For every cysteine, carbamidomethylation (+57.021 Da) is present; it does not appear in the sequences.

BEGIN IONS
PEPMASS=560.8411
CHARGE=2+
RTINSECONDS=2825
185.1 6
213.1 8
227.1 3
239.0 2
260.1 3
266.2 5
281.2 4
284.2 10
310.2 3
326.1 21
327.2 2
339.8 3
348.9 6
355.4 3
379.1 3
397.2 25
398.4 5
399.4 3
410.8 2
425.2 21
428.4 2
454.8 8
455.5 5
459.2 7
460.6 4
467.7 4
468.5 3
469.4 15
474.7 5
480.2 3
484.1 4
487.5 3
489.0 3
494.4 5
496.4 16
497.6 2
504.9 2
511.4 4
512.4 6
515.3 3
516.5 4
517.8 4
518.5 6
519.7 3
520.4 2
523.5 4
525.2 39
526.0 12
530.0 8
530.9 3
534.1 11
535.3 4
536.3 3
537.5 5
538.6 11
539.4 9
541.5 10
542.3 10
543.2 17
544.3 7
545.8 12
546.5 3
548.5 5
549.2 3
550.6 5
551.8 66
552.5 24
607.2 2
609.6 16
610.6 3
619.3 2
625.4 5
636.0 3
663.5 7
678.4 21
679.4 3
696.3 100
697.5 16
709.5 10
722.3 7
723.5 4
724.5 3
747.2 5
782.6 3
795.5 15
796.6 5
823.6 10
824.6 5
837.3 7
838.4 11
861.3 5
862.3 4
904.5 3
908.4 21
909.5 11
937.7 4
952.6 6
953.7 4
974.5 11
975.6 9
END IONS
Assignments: 260.1 y2 +LK, 397.2 y3 +H, 496.4 y4 +V, 609.6 y5 +L, 823.6 y7 +TL, 952.6 y8 +E, 525.2 y9^2 +P, 512.4 b5, 625.4 b6 +L, 974.5 b9 +VHL, 494.4 b5-18, 551.8 precursor-18^2, 398.4 y3+i, 497.6 y4+i, 610.6 y5+i, 824.6 y7+i, 953.7 y8+i
ID: APETLLVHLK
Estimated confidence: 99%
Not ruled out: none
PTMs: none | Calculated mass: 1119.6652 Da | Precursor mass error: +2.2 ppm | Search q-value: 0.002 | Protein match: Ubiquitin carboxyl-terminal hydrolase 10 (UBP10, P53874) | Observed mass: 1119.668 Da

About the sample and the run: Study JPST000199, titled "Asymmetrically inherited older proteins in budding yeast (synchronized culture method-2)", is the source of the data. Taxon: Saccharomyces cerevisiae. The study seeks yeast proteins whose older copies are preferentially retained by mother cells at division, which may contribute to replicative aging. Virgin G1 cells were grown through one synchronized cycle while newly synthesized proteins were labelled with stable-isotope amino acids; mother and daughter cells were then separated and their proteomes analysed in three datasets, each fractionated. Sample conditions: run type: fraction series; material: mother cells; time: one synchronized cell cycle from virgin G1 cells; fraction: 16. Proteolytic enzyme: trypsin. Data were collected on LTQ Orbitrap. The fragment scans are low resolution (about ±0.5 m/z).